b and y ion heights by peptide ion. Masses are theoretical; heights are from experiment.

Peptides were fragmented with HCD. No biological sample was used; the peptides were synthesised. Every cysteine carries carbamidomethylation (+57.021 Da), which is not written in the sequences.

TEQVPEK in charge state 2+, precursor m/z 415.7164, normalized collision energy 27
1. 147.113: 662 y_1
2. 231.098: 670 b_2
3. 359.156: 750 b_3
4. 373.208: 1000 y_3
5. 458.225: 194 b_4
6. 472.277: 265 y_4
7. 600.335: 629 y_5
8. 729.378: 373 y_6

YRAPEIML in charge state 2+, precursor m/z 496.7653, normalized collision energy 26
1. 132.102: 206 y_1
2. 263.142: 268 y_2
3. 309.156: 18 b_5++
4. 320.172: 11 b_2
5. 365.698: 57 b_6++
6. 376.226: 8 y_3
7. 391.209: 13 b_3
8. 431.218: 58 b_7++
9. 488.262: 8 b_4
10. 602.322: 4 y_5
11. 617.304: 321 b_5
12. 673.359: 7 y_6
13. 730.388: 1000 b_6
14. 861.429: 452 b_7

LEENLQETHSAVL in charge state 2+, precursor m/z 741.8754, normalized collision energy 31
1. 132.102: 111 y_1
2. 231.170: 295 y_2
3. 243.134: 1000 b_2
4. 372.177: 181 b_3
5. 486.219: 194 b_4
6. 526.298: 214 y_5
7. 591.275: 79 b_10++
8. 599.304: 153 b_5
9. 627.346: 171 y_6
10. 727.362: 35 b_6
11. 756.389: 147 y_7
12. 884.447: 186 y_8
13. 997.531: 183 y_9
14. 1111.574: 128 y_10
15. 1181.543: 61 b_10
16. 1240.617: 146 y_11
17. 1252.580: 170 b_11
18. 1351.649: 60 b_12
19. 1369.659: 59 y_12